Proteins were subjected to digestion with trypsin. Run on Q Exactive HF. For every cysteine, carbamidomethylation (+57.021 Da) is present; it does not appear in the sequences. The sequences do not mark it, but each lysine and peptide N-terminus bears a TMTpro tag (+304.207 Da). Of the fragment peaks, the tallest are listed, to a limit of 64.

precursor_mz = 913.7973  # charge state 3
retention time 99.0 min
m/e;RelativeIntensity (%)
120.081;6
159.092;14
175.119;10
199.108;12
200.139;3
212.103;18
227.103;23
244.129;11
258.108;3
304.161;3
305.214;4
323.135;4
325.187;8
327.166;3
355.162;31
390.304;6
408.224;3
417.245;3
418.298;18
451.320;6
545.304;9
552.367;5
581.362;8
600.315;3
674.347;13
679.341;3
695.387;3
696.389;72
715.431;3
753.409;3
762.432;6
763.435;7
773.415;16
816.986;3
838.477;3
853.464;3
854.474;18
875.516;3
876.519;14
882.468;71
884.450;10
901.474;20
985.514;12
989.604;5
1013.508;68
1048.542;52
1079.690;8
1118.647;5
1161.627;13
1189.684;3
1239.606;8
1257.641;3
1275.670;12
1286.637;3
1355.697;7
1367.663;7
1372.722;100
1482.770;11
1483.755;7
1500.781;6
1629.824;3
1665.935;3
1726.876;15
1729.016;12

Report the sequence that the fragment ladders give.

The precursor, m/z 913.7973 with charge state 3+, has neutral mass 2738.370 Da.

y series, C-terminal residue first, counted from water plus a proton (19.018):
y1 175.119: +156.101 = R
y2 304.161: +129.042 = E
y3 417.245: +113.084 = L/I
y4 545.304: +128.059 = Q
y5 674.347: +129.043 = E
y6 773.415: +99.068 = V
y7 901.474: +128.059 = Q
y8 1048.542: +147.068 = F
y9 1161.627: +113.085 = L/I
y10 1275.670: +114.043 = N
y11 1372.722: +97.052 = P
y12 1500.781: +128.059 = Q
y13 1629.824: +129.043 = E
y14 1726.876: +97.052 = P
Remaining mass between the last y ion and MH+: 1012.50 = a gap, left open

b ions, from the N-terminus, starting at a proton (1.007):
b1 418.298: +417.291 = L/I with the terminal +304.21
b2 581.362: +163.064 = Y
b3 696.389: +115.027 = D
b4 882.468: +186.079 = W
b5 1013.508: +131.040 = M
b7 1239.606: +226.098 = perhaps E + P (order unknown)
b8 1367.663: +128.057 = Q

Sequence matched: IYDWMPEQPNIFQVEQLER (theoretical mass 2738.370 Da). Note that the steps do not separate L from I.

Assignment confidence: 99%
Marked peaks:
y1 175.119
y2 304.161
y3 417.245
y4 545.304
y5 674.347
y6 773.415
y7 901.474
y8 1048.542
y9 1161.627
y10 1275.670
y11 1372.722
y12 1500.781
y13 1629.824
y14 1726.876
b1 418.298
b2 581.362
b3 696.389
b4 882.468
b5 1013.508
b7 1239.606
b8 1367.663
y7-NH3 884.450
y11-NH3 1355.697
y12-H2O 1482.770
y12-NH3 1483.755
a1 390.304
a4 854.474
a5 985.514
internal PE-CO 199.108
internal PN 212.103
internal PE 227.103
internal EQ 258.108
internal PNI 325.187
internal PEQ 355.162
internal PNIFQ 600.315
internal PEQPNI 679.341
imm F 120.081
imm W 159.092
whole tag 305.214